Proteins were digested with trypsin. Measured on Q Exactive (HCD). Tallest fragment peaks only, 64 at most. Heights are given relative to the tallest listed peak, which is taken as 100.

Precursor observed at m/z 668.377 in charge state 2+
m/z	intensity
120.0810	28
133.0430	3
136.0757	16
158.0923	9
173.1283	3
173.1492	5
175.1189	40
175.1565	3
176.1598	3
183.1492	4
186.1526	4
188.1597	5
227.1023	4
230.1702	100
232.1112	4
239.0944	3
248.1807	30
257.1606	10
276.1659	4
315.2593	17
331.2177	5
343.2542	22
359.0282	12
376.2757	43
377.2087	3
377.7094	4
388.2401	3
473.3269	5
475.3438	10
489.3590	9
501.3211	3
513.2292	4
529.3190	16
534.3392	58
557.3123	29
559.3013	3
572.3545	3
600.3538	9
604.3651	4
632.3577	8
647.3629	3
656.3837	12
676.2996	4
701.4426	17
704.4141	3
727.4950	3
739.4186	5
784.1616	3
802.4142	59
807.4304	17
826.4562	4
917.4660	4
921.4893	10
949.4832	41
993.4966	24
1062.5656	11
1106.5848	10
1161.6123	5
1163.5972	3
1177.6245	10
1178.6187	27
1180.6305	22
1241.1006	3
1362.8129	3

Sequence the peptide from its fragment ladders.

The precursor's neutral mass is 1334.739 Da, given m/z 668.377 and charge 2+.

y ladder as read from the C-terminus, with water plus a proton (19.018) as the base:
y1 175.1189: +156.1011 = R
y 534.3392: +359.2203 = an open gap
y 807.4304: +273.0912 = an open gap
y 993.4966: +186.0662 = a gap (could be W, or A + D, or E + G, in either order)
From the end of the y ladder to the whole peptide (MH+): 342.25 = L/I with the terminal +229.16

With a proton (1.007) as the starting point, the b ladder from the N-terminus reads:
b1 343.2542: +342.2469 = L/I with the terminal +229.16
b 529.3190: +186.0648 = a gap (could be W, or A + D, or E + G, in either order)
b 600.3538: +71.0348 = A
b 802.4142: +202.0604 = a gap (could be A + M, or D + S, in either order)
b 949.4832: +147.0690 = F
b 1062.5656: +113.0824 = L/I
From the last b ion to the whole peptide (MH+, less water): 255.17 = a gap (could be R + V, in either order)

From b 1062.5656, y 175.1189 and the neutral mass: 99.07 = V

Partial sequence: (tmt)-L<gap 186.0648>A<gap 202.0604>FLVR. Each L may be isoleucine.

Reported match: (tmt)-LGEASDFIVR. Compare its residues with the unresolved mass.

- GE: calculated 186.064, observed 186.0648
- SD: calculated 202.059, observed 202.0604
Whole peptide: calculated 1334.740 Da, measured 1334.739.

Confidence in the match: firm
Interpreted peaks:
mz,ion
175.1189,y1
534.3392,y4
807.4304,y7
993.4966,y9
343.2542,b1
529.3190,b3
600.3538,b4
802.4142,b6
949.4832,b7
1062.5656,b8
158.0923,y1-NH3
257.1606,y2-NH3
315.2593,a1
501.3211,a3
921.4893,a7
120.0810,Imm-F
230.1702,tag ion